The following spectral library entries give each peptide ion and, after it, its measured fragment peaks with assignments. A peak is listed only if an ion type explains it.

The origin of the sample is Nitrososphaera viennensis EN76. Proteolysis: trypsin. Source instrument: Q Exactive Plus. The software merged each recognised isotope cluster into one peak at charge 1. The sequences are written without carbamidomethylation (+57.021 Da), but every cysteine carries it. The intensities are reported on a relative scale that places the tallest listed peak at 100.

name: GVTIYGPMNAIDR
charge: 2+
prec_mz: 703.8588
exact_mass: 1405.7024
masses: [1036.491, 873.422, 258.145, 129.102, 240.135, 816.395, 187.144, 175.119, 353.219, 136.076, 1149.559, 215.140, 371.229, 157.098]
heights: [100.0, 93.7, 69.6, 64.6, 31.7, 27.6, 26.7, 19.3, 18.4, 10.4, 7.3, 6.7, 4.8, 3.9]
ion: ["y9+", "y8+", "b3+", "a2+", "b3-H2O+", "y7+", "internal-TI-CO", "y1+", "b4-H2O+", "imm. Y", "y10+", "internal-TI", "b4+", "b2+"]
Confidence: 99%

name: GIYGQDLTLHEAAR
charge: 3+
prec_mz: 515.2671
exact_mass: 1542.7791
masses: [136.076, 143.118, 797.428, 171.113, 301.114, 583.295, 175.119, 317.193]
heights: [100.0, 94.8, 23.1, 21.4, 14.5, 9.2, 5.2, 4.2]
ion: ["imm. Y", "a2+", "y7+", "b2+", "internal-GQD", "y5+", "y1+", "y3+"]
Confidence: 99%